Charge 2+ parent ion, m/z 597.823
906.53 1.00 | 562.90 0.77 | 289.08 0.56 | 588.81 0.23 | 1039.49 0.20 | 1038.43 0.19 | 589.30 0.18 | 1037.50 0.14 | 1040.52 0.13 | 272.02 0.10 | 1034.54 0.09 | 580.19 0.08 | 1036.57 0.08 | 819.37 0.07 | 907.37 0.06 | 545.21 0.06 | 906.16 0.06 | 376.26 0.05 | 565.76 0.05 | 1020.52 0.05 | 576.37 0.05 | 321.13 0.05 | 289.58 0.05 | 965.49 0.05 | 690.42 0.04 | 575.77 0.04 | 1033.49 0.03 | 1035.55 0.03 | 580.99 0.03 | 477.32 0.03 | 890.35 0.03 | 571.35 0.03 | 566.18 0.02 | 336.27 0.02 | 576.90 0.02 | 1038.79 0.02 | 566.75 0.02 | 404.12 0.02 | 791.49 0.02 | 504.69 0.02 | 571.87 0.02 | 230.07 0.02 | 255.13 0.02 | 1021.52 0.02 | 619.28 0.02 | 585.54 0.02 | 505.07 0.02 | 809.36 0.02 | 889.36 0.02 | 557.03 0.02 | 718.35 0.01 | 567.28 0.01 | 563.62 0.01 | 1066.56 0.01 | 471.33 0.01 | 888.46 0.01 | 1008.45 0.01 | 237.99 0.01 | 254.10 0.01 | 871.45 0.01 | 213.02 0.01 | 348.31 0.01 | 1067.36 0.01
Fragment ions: 289.08 y2, 404.12 y3, 819.37 y7, 376.26 b1, 477.32 b2, 576.37 b3, 690.42 b4, 791.49 b5, 906.53 b6, 1020.52 b7, 588.81 precursor-H2O²⁺, 907.37 b6 M+1, 1021.52 b7 M+1
Peptide candidates:
#1 (+304.21)-ATVNTDNR [0.99]
Modifications: a TMTpro tag on the N-terminus | Molecular formula: C42[13C]7H84N14[15N]2O18 | Calculated monoisotopic mass: 1193.6325 Da | Share of listed intensity explained: 43% | Bonds covered: 7 of 7 | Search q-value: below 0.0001 | Protein: Adenosine deaminase (add, A0ABY3WEC8) | Precursor neutral mass: 1193.631 Da

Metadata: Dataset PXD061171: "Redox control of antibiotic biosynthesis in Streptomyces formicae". The biological material was derived from Streptomyces formicae. Sample conditions: material: whole-cell biomass; medium: SFM agar; time: 5 days growth. Cleavage enzyme: trypsin. The measurements used Orbitrap Eclipse as the mass spectrometer and CID for fragmentation. Fragments were measured at unit resolution, so match them within 0.5 m/z.